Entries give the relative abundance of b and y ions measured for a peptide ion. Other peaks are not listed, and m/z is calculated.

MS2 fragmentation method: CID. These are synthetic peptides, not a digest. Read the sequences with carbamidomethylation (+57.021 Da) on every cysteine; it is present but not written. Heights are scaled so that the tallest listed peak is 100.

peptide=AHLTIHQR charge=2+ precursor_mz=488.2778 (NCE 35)
175.119 8 y1
209.103 59 b2
212.121 2 b4++
277.164 2 y4++
303.178 16 y2
322.187 39 b3
384.230 17 y6++
401.222 4 b7++
423.235 14 b4
440.236 31 y3
452.759 36 y7++
536.319 8 b5
553.320 18 y4
654.368 67 y5
673.378 12 b6
767.452 100 y6
801.437 8 b7
904.511 1 y7

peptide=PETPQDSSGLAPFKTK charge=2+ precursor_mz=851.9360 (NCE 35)
248.160 1 y2
328.150 17 b3
376.255 4 y3
425.203 1 b4
431.263 1 y8++
518.295 1 y10++
523.324 3 y4
553.262 4 b5
575.809 1 y11++
620.377 72 y5
639.838 5 y12++
668.289 44 b6
688.364 86 y13++
691.414 30 y6
728.359 2 b14++
738.888 100 y14++
755.321 3 b7
778.883 12 b15++
803.410 7 y15++
804.498 6 y7
842.353 3 b8
861.519 13 y8
899.374 1 b9
948.551 18 y9
1012.458 10 b10
1035.583 87 y10
1083.495 32 b11
1150.610 24 y11
1180.548 1 b12
1278.669 5 y12
1327.616 6 b13
1375.722 74 y13
1455.711 6 b14
1476.769 7 y14
1556.759 1 b15
1605.812 1 y15

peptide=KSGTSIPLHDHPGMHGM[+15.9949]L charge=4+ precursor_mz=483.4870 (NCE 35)
216.134 1 b2
231.121 1 b5++
237.112 1 y4++
279.137 3 y2
287.663 2 b6++
299.135 1 y8+++
331.143 1 y6++
336.159 3 y3
336.190 3 b7++
337.478 1 y9+++
346.186 2 b10+++
374.203 2 b4
379.670 50 y7++
383.164 3 y10+++
424.223 3 b12+++
443.230 11 b13+++
448.199 4 y8++
453.210 97 y12+++
461.235 25 b5
461.261 25 b9++
473.218 7 y4
490.904 1 y13+++
505.713 3 y9++
518.775 3 b10++
532.596 6 b15+++
551.604 10 b16+++
553.597 4 y15+++
572.605 5 y16+++
574.242 44 y10++
574.320 44 b6
587.304 31 b11++
600.615 54 b17+++
601.615 47 y17+++
604.258 5 y5
630.784 8 y11++
635.831 3 b12++
661.280 4 y6
664.341 1 b13++
671.372 3 b7
679.311 100 y12++
735.853 3 y13++
758.332 5 y7
779.369 4 y14++
784.456 2 b8
829.893 1 y15++
895.391 1 y8
921.515 1 b9
1010.418 1 y9
1036.542 1 b10
1147.477 1 y10

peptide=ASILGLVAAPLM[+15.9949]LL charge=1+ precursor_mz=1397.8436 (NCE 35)
392.221 1 y3
442.266 1 b5
505.305 1 y4
555.350 2 b6
602.358 100 y5
654.419 5 b7
673.395 47 y6
725.456 12 b8
744.432 35 y7
796.493 50 b9
843.501 10 y8
893.545 3 b10
956.585 4 y9
1006.630 8 b11
1013.606 9 y10
1126.690 9 y11
1153.665 51 b12
1239.775 3 y12
1266.749 98 b13
1326.807 1 y13